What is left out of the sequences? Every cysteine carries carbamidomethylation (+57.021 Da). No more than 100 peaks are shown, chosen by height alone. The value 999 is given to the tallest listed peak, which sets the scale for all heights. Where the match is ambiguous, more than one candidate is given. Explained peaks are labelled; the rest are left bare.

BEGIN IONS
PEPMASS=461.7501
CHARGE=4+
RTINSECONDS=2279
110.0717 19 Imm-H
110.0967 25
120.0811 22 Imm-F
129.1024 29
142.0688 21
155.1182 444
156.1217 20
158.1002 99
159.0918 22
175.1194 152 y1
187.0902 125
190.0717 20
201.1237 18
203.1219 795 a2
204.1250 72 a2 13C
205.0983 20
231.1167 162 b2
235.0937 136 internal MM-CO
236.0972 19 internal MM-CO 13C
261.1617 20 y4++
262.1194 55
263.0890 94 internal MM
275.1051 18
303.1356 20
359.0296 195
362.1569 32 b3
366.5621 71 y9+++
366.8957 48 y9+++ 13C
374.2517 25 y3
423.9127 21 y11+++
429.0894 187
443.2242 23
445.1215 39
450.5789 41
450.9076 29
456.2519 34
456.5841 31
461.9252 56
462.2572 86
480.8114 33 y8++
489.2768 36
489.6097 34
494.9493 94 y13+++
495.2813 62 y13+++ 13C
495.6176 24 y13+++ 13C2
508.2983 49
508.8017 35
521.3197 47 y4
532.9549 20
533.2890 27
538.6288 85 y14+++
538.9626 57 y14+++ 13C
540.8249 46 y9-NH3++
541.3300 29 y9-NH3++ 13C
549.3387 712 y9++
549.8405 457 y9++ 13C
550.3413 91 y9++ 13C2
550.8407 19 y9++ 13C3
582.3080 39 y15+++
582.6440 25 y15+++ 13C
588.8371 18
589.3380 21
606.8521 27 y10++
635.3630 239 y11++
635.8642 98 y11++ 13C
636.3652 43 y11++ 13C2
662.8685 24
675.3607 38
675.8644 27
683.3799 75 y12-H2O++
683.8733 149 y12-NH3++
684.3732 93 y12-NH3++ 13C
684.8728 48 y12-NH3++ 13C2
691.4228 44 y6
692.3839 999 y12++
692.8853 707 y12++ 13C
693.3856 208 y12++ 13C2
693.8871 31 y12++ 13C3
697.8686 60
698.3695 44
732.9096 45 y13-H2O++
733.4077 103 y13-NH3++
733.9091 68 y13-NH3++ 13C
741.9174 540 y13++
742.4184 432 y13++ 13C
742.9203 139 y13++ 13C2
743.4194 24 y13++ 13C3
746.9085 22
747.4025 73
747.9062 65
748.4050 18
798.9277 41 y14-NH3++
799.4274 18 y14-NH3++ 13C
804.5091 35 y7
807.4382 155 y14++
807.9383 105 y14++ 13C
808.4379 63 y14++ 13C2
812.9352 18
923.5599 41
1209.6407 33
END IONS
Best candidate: VMMVNGDHRIGIFAKR [almost certain, 99%]
Formula: C80H134N26O20S2
Calculated mass: 1842.9709 Da
Share of listed intensity explained: 77%
Protein: Histone-lysine N-methyltransferase EZH2 (EZH2, Q15910)
Organism: Homo sapiens
Stretches of unproven order: G11-I12, A14-K15

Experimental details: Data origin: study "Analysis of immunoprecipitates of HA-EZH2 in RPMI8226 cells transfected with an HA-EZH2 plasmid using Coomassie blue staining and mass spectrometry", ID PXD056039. The sample under study is from Homo sapiens. Sample conditions: strain: RPMI8226; material: myeloma cell line immunoprecipitate; genotype: transfected with HA-EZH2 plasmid; treatment: anti-HA immunoprecipitation (bait HA-EZH2); extract: anti-HA immunoprecipitate, SDS-PAGE gel band, trypsin digest. The protein sample was treated with trypsin for digestion. Fragmentation was carried out by HCD, with LTQ Orbitrap as the instrument.